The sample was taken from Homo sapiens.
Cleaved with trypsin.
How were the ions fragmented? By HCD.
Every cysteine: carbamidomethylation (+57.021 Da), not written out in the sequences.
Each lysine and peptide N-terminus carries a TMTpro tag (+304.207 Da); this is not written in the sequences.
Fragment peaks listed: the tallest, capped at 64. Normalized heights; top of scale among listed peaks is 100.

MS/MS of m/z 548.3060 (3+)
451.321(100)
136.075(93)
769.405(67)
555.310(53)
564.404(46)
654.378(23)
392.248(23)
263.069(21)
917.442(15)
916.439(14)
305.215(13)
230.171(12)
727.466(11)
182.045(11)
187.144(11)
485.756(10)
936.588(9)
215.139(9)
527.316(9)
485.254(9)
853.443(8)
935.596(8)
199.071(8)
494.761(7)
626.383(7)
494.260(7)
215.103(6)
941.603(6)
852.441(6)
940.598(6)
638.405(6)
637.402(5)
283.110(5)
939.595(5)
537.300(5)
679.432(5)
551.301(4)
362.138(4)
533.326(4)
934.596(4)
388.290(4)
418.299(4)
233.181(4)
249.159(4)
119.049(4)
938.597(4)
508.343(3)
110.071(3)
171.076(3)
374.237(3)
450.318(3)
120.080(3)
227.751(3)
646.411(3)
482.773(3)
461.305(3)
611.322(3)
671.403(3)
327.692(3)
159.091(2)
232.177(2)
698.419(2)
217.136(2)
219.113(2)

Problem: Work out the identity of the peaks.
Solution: 451.32 (y1), 564.40 (y2), 727.47 (y3), 392.25 (b1), 555.31 (b2), 654.38 (b3), 769.41 (b4), 916.44 (b5), 537.30 (b2-H2O), 852.44 (b5-CH4SO), 527.32 (a2), 626.38 (a3), 215.10 (int(VD)), 263.07 (int(DM(ox))), 362.14 (int(VDM(ox))), 136.08 (Imm-Y), 305.22 (cleaved tag), 917.44 (b5 isotope)

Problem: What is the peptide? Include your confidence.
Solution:
  SYVDM(ox)YLK (prob. 99%)

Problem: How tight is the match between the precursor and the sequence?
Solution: Calculated m/z: 548.3051; error: +1.7 ppm.

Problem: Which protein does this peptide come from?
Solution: DNA topoisomerase 2-alpha (TOP2A, P11388), residues 269 to 276.

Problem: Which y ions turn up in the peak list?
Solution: y1, y2 and y3.

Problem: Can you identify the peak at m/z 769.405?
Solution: Peak m/z 769.405 -> b4: the first 4 residues (SYVD), charge 1+.